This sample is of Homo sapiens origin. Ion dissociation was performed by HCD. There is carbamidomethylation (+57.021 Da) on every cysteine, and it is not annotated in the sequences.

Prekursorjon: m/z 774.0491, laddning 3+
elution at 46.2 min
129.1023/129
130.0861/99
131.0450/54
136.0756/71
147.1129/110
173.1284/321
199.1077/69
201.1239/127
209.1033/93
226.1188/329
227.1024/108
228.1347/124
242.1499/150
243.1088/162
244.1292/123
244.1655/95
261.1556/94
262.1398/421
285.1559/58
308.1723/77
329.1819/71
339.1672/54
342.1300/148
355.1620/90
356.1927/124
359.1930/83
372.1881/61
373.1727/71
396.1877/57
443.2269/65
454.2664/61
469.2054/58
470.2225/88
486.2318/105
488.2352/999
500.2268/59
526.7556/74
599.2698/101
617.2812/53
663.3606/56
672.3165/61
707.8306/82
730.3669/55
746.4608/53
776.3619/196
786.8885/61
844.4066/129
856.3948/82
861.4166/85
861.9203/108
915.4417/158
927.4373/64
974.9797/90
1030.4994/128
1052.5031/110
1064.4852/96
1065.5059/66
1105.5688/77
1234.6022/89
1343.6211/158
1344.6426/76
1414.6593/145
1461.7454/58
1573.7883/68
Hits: {"[+43.0058]-SLQNLGIHAGAYHANLEPEDK": "almost certain"}
Modified residues: carbamylation on the N-terminus
Monoisotopic mass: 2319.1244 Da
Precursor error: +0.5 ppm
Intensity explained: 76%
Backbone bonds with an ion: 17 of 20
From protein: ATP-dependent DNA helicase Q1 (RECQL, P46063)
Protein positions: 333-353
Order not shown by the fragments: G6-I7, G10-A11, P18-E19
Interpreted peaks: y1-H2O 129.1023; y1-NH3 130.0861; b1 131.0450; immonium Y 136.0756; y1 147.1129; int. EP-CO 199.1077; int. HA 209.1033; b2-H2O 226.1188; int. EP 227.1024; int. NL 228.1347; int. LQ 242.1499; int. QN 243.1088; b2 244.1292; y2 262.1398; int. NLG 285.1559; int. GIH 308.1723; int. PED 342.1300; b3-NH3 355.1620; int. LQN 356.1927; b3 372.1881; y3-H2O 373.1727; b4-NH3 469.2054; y4-H2O 470.2225; b4 486.2318; y4 488.2352; y9²⁺ 526.7556; y5-H2O 599.2698; y5 617.2812; y12²⁺ 672.3165; y13²⁺ 707.8306; y6 730.3669; y14²⁺ 776.3619; b15-H2O²⁺ 786.8885; y7 844.4066; y16²⁺ 861.4166; y16²⁺ isotope 861.9203; y8 915.4417; y18²⁺ 974.9797; y19-NH3²⁺ 1030.4994; y9 1052.5031; b11 1105.5688; y12 1343.6211; y13 1414.6593